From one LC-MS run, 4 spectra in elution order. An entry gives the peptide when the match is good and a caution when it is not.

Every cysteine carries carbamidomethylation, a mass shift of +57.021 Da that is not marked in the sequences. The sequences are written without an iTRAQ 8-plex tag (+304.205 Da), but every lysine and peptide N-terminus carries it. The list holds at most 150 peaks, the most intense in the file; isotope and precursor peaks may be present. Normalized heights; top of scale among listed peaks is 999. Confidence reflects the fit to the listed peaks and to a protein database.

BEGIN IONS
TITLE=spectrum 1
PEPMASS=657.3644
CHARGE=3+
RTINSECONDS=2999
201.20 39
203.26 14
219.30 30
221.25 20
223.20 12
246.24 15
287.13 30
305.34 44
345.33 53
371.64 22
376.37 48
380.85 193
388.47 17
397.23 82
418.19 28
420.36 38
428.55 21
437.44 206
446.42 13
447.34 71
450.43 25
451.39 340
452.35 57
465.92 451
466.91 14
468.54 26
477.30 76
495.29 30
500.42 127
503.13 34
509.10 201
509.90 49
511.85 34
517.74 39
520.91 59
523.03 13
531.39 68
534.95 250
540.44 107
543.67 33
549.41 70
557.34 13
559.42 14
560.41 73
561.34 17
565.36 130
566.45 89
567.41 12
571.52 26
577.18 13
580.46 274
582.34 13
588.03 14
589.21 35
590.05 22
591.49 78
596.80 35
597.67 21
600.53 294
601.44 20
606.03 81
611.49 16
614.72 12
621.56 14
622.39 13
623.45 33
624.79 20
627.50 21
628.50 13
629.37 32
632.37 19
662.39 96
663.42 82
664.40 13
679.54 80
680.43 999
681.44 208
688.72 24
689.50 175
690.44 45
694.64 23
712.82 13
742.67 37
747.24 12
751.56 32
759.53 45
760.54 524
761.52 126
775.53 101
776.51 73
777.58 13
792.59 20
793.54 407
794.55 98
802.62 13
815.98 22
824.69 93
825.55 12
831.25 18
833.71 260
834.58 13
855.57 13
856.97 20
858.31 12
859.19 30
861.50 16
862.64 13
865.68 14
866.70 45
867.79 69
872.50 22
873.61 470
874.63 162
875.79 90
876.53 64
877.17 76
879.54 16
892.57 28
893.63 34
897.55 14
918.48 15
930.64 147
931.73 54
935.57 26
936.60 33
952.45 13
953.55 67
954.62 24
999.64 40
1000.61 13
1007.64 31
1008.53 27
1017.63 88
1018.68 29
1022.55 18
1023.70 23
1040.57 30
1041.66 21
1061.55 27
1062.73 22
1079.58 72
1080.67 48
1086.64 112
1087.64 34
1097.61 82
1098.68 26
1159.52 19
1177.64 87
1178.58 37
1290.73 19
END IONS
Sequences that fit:
  AALEALGSCLN[Deamidated]NK, 65%
  AALEALGSCLNN[Deamidated]K, 30%
Same sequence; the site is what is uncertain.
Explained peaks, assuming the first: 680.43 is y3, 760.54 is b5 or b12++, 873.61 is b6, 465.92 is b7++, 793.54 is y4, 451.39 is y1, 580.46 is b9-H2O++, 681.44 is y3 iso1, 437.44 is b6++, 380.85 is b5++, 689.50 is b4, 874.63 is b6 iso1, 930.64 is b7, 565.36 is y2, 500.42 is b8-H2O++, 540.44 is y7-H2O++, 775.53 is y4-H2O, 794.55 is y4 iso1, 662.39 is y3-H2O, 1017.63 is b8, 1177.64 is b9, 397.23 is y4++, 1097.61 is y7, 606.03 is y8++, 560.41 is b3, 447.34 is b2, 549.41 is y7++, 953.55 is y5, 520.91 is y6++, 452.35 is y1 iso1, 931.73 is b7 iso1, 376.37 is b1, 690.44 is b4 iso1, 999.64 is b8-H2O, 1178.58 is b9 iso1, 1040.57 is y6, 1018.68 is b8 iso1, 1098.68 is y7 iso1, 935.57 is y5-H2O, 954.62 is y5 iso1, 1041.66 is y6 iso1, 561.34 is b3 iso1, 1000.61 is b8-H2O iso1

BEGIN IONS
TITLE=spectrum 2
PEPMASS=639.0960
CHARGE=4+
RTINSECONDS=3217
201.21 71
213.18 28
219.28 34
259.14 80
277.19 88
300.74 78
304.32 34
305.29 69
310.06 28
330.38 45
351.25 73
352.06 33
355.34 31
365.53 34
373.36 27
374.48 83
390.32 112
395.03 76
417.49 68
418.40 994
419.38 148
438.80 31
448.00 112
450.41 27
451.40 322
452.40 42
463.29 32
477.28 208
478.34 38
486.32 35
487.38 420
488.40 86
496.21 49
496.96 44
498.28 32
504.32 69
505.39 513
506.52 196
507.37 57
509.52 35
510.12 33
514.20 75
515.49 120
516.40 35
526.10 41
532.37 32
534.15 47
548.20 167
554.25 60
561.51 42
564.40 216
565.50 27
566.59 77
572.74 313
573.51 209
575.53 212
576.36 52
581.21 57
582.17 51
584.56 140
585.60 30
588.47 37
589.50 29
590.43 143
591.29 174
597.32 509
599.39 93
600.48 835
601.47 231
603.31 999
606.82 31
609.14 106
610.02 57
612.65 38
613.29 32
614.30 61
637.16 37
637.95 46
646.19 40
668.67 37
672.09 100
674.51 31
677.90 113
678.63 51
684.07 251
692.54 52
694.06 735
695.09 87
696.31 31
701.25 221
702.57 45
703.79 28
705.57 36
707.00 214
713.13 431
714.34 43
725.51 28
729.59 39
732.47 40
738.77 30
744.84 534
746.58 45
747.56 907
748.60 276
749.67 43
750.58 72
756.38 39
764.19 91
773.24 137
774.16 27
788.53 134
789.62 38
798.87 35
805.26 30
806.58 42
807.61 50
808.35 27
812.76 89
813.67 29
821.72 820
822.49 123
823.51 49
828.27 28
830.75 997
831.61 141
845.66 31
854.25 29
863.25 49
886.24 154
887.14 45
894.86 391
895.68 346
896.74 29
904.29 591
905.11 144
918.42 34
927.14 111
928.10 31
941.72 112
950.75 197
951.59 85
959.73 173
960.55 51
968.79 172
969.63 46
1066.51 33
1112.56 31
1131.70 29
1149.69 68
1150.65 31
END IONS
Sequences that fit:
  ISIEM[Oxidation]N[Deamidated]GTLEDQLSHLK, 75%
Explained peaks: 603.31 is y13+++, 830.75 is y12++, 418.40 is b1, 747.56 is b4, 600.48 is b3-H2O, 694.06 is y9++, 904.29 is y13++, 744.84 is y10++, 505.39 is b2, 713.13 is y16+++, 487.38 is b2-H2O, 451.40 is y1, 748.60 is b4 iso1, 684.07 is y15+++, 601.47 is b3-H2O iso1, 564.40 is y2, 575.53 is b8-H2O++, 506.52 is b2 iso1, 959.73 is y14-H2O++, 968.79 is y14++, 419.38 is b1 iso1, 590.43 is a3, 584.56 is b8++, 773.24 is y11++, 788.53 is y4, 515.49 is y6++, 390.32 is a1, 448.00 is b5++, 927.14 is b14++, 764.19 is y11-H2O++, 488.40 is b2-H2O iso1, 374.48 is b4++, 452.40 is y1 iso1, 789.62 is y4 iso1, 565.50 is y2 iso1

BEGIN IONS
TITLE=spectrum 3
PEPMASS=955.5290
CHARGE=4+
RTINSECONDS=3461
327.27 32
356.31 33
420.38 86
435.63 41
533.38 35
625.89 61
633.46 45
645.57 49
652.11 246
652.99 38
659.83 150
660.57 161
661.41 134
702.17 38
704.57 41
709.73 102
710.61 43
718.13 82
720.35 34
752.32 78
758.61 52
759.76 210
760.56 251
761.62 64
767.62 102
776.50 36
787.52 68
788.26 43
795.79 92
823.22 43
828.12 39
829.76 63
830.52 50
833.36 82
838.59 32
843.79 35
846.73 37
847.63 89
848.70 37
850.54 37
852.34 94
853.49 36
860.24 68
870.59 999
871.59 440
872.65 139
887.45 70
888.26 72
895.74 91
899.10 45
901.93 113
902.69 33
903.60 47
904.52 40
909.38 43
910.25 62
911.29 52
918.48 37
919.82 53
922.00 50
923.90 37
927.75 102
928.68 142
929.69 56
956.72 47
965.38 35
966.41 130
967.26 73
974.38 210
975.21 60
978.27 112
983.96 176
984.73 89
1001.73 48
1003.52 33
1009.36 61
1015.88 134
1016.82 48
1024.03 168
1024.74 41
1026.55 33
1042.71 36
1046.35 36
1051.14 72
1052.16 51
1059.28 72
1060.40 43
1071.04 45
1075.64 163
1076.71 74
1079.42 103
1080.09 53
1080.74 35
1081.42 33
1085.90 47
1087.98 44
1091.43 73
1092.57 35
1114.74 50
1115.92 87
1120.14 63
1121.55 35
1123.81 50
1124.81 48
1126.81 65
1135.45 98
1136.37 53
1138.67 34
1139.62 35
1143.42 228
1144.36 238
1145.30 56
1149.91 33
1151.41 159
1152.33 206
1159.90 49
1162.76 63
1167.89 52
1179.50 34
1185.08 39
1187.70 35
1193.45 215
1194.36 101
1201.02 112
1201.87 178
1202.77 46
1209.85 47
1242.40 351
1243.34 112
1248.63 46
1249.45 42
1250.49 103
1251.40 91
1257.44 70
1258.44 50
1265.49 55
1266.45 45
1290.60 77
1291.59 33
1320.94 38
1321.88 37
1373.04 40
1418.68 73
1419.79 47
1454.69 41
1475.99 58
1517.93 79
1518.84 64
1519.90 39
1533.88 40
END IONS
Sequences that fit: not identified

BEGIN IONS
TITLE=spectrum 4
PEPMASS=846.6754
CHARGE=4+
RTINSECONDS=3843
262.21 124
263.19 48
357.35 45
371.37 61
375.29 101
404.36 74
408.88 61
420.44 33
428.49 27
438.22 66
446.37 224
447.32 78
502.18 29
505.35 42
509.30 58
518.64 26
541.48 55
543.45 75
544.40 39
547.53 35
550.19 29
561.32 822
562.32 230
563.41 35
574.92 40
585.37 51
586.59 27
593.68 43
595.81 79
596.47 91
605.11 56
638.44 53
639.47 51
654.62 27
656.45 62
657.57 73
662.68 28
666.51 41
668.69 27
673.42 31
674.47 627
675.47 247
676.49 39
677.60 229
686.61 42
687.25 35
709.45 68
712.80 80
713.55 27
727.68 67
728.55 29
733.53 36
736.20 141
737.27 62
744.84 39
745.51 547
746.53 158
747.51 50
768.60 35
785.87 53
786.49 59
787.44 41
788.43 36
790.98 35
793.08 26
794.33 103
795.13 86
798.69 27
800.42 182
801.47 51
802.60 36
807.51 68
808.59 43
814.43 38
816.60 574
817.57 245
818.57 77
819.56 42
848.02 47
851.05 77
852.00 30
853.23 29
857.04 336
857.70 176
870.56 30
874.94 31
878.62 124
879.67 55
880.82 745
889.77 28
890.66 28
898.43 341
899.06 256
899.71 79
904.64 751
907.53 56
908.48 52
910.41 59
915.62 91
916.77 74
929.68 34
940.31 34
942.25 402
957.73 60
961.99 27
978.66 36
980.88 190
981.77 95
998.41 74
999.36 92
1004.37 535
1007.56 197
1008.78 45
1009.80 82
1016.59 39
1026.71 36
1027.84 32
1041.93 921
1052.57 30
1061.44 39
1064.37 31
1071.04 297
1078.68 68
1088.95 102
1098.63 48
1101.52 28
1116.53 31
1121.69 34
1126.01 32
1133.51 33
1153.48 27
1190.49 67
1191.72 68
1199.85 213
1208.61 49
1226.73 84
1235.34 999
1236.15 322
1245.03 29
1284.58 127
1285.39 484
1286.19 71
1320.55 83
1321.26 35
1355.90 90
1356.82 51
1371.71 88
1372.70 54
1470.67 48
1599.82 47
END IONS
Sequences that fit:
  VW[Dioxidation]NAAENSYVETLFGHQDAVAALDALSR, 85%
Monoisotopic mass: 3382.6737 Da; Bond coverage: 19 of 27; Residues whose order the peaks leave open: W2-A4, V10-E11, T12-F14, H16-D18, S27-R28
Explained peaks: 1235.34 is b19++, 561.32 is y5, 674.47 is y6, 816.60 is y8, 745.51 is y7, 675.47 is y6 iso1, 817.57 is y8 iso1, 562.32 is y5 iso1, 446.37 is y4, 1199.85 is b18++, 1007.56 is b6, 980.88 is b14++, 800.42 is b11++, 746.53 is y7 iso1, 1284.58 is b20++, 878.62 is b5, 262.21 is y2, 1088.95 is y20++, 375.29 is y3, 915.62 is y9, 1355.90 is b22++, 1371.71 is b9, 1320.55 is b21++, 1009.80 is b15++, 447.32 is y4 iso1, 404.36 is b1, 807.51 is b4, 656.45 is y6-H2O, 879.67 is b5 iso1, 1208.61 is b8, 1599.82 is b11, 808.59 is b4 iso1, 1121.69 is b7

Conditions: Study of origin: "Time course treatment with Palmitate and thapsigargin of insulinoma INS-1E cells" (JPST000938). This sample is of Rattus rattus origin. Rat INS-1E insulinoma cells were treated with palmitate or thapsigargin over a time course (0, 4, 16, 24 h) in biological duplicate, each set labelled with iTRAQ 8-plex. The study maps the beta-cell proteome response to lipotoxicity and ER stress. Proteins digested, iTRAQ 8-plex labelled, pooled, fractionated by liquid chromatography (fractions each run separately), analysed by LC-MS/MS on LTQ Orbitrap Velos. Sample details: material: INS-1E insulinoma cells; strain: INS-1E. Enzyme used for proteolysis: trypsin. Instrument: LTQ Orbitrap Velos; fragmentation: CID. MS2 resolution: low (0.5 m/z tolerance).